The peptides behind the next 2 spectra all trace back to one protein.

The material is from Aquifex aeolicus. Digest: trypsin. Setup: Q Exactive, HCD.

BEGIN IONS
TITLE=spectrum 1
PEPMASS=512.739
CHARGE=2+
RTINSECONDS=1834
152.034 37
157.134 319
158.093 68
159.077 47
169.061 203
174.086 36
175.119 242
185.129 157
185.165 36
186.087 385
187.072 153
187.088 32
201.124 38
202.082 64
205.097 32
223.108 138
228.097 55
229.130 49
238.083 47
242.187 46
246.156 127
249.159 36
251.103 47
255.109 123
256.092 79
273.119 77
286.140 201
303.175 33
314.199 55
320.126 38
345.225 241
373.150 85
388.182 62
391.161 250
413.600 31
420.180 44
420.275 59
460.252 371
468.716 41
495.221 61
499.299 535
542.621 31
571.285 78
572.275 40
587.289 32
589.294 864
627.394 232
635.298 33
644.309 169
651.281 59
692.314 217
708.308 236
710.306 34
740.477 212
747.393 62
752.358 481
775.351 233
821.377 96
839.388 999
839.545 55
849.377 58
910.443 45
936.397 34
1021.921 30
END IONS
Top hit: ANSYEDVAR
Confidence: confident, 99%
Other contenders: n/a
Marked peaks: 158.093 is a2, 169.061 is b2-NH3, 174.086 is int(NS-CO), 175.119 is y1, 186.087 is b2, 202.082 is int(NS), 223.108 is int(SY-CO), 229.130 is y2-NH3, 246.156 is y2, 251.103 is int(SY), 255.109 is b3-H2O, 256.092 is b3-NH3, 273.119 is b3, 345.225 is y3, 460.252 is y4, 571.285 is y5-H2O, 589.294 is y5, 752.358 is y6, 821.377 is y7-H2O, 839.388 is y7
Probably mixed in: GEVLKPINR, charge 2, m/z 513.31; its peaks: 187.072 is b2, 286.140 is b3, 499.299 is y4, 627.394 is y5, 740.477 is y6, 839.545 is y7

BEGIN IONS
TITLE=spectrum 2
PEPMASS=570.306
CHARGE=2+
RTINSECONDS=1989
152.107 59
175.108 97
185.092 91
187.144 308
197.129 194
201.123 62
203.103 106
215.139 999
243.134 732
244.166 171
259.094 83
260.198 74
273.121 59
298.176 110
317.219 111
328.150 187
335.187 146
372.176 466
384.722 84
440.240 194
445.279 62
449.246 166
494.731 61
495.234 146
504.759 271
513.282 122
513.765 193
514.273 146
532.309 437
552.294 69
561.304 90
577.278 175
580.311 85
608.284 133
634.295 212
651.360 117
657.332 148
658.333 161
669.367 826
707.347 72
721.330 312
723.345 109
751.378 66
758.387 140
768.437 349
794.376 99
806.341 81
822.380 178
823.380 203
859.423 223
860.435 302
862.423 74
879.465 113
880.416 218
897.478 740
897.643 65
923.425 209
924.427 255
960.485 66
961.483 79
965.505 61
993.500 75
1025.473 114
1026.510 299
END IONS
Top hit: LEEVHSQGLK
Confidence: confident, 99%
Other contenders: n/a
Marked peaks: 215.139 is a2, 243.134 is b2, 259.094 is int(EE), 260.198 is y2, 273.121 is int(SQG), 317.219 is y3, 335.187 is y6++, 372.176 is b3, 384.722 is y7++, 440.240 is y8-H2O++, 445.279 is y4, 449.246 is y8++, 504.759 is y9-H2O++, 513.765 is y9++, 532.309 is y5, 561.304 is prec-H2O++, 651.360 is y6-H2O, 669.367 is y6, 768.437 is y7, 879.465 is y8-H2O, 880.416 is b8, 897.478 is y8, 965.505 is a9, 993.500 is b9

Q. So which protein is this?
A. 3-dehydroquinate dehydratase (aroD, O66440).

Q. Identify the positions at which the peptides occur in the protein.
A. LEEVHSQGLK (46-55), ANSYEDVAR (147-155).

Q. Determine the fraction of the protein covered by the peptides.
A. Sequence coverage: 19/219 residues, 9%.